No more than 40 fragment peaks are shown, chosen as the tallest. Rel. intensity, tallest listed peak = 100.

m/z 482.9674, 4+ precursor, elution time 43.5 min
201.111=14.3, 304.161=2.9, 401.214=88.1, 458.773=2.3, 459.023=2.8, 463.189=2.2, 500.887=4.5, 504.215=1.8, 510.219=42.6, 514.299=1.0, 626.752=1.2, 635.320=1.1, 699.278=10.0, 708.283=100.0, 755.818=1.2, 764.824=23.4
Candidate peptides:
- GGSGGSTDSHHGGASYIPER (0.60)
Assigned peaks:
y3++	201.111
y2	304.161
y3	401.214
b17+++	510.219
y4	514.299
b15++	626.752
b16-H2O++	699.278
b16++	708.283
b17-H2O++	755.818
b17++	764.824

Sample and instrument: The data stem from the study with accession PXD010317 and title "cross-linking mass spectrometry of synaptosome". Derived from Mus musculus. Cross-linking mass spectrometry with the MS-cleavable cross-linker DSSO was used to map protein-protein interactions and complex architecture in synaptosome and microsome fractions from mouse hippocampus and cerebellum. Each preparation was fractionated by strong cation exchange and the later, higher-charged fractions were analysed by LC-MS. Conditions of this sample: run type: fraction series; strain: C57BL/6; material: hippocampus; extract: synaptosome fraction; treatment: DSSO cross-linking; fraction: SCX fraction 19. The peptides result from digestion with trypsin. Fragment spectra were generated by CID and measured on LTQ Orbitrap Elite.